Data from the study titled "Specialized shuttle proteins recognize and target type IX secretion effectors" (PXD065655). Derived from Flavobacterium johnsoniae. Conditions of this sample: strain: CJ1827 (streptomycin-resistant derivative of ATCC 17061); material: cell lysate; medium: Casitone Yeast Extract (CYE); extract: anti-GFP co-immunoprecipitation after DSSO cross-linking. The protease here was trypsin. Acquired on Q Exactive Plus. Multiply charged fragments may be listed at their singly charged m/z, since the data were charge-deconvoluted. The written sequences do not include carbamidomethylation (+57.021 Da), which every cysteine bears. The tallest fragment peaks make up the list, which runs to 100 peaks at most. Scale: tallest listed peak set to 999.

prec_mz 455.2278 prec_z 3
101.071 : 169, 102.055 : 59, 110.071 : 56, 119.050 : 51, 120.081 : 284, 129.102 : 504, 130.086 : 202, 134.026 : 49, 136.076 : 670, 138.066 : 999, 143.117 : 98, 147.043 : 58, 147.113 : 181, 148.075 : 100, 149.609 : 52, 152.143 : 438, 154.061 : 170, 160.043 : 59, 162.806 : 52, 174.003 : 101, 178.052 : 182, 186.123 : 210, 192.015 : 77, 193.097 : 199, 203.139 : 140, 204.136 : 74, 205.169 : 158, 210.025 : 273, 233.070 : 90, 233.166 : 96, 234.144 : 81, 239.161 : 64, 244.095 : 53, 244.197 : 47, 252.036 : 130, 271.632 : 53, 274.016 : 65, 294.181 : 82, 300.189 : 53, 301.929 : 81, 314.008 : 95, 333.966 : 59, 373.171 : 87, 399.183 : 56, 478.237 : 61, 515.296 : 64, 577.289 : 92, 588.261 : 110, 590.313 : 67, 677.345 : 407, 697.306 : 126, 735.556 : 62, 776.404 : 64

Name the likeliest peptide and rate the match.
DKESQVSNELSK 0.99

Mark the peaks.
129.102 [y1-18], 677.345 [y6], 130.086 [y1-17], 147.113 [y1], 101.071 [imm(Q)], 588.261 [b5], 373.171 [b3], 234.144 [y2], 590.313 [y5], 102.055 [imm(E)]

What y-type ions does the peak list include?
y1, y2, y5 and y6.

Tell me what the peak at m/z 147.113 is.
m/z 147.113 is due to y1, that is, the last residue (K), charge 1+.

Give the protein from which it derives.
Ribonuclease Y (rny, A5FNQ7), residues 92 to 103.